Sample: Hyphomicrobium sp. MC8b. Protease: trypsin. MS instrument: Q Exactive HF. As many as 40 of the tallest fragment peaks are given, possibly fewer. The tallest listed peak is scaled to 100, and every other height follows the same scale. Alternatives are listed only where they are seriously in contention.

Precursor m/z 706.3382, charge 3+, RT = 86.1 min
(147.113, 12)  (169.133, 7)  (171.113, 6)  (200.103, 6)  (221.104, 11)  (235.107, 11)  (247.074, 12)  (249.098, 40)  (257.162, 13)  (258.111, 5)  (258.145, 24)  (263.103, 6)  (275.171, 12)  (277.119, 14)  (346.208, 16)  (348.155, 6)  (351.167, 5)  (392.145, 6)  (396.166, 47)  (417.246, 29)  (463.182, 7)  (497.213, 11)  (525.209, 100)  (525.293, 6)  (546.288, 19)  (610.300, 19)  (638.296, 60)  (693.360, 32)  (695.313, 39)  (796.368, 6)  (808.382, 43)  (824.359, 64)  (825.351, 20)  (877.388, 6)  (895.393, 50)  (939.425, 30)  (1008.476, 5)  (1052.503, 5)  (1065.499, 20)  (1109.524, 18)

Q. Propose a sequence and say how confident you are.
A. (pyro)-QHFEIGEALGLMDFEAAQK (0.99)

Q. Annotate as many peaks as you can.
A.
y(1)	147.113
internal-IG	171.113
internal-AQ	200.103
a(2)	221.104
internal-DF-CO	235.107
internal-MD	247.074
b(2)	249.098
y(2)-H2O	257.162
y(2)-NH3	258.145
internal-DF	263.103
y(2)	275.171
internal-FE	277.119
y(3)	346.208
internal-FEA	348.155
internal-DFE	392.145
b(3)	396.166
y(4)	417.246
internal-DFEA	463.182
a(4)	497.213
b(4)	525.209
y(5)	546.288
a(5)	610.300
b(5)	638.296
y(6)	693.360
b(6)	695.313
y(7)	808.382
b(7)	824.359
b(8)-H2O	877.388
b(8)	895.393
y(8)	939.425
b(9)	1008.476
y(9)	1052.503
b(10)	1065.499
y(10)	1109.524

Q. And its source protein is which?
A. Serine--tRNA ligase (serS, A0A1I7NEF1, Hyphomicrobium facile), residues 140 to 158; number of other genes with the same peptide: 1.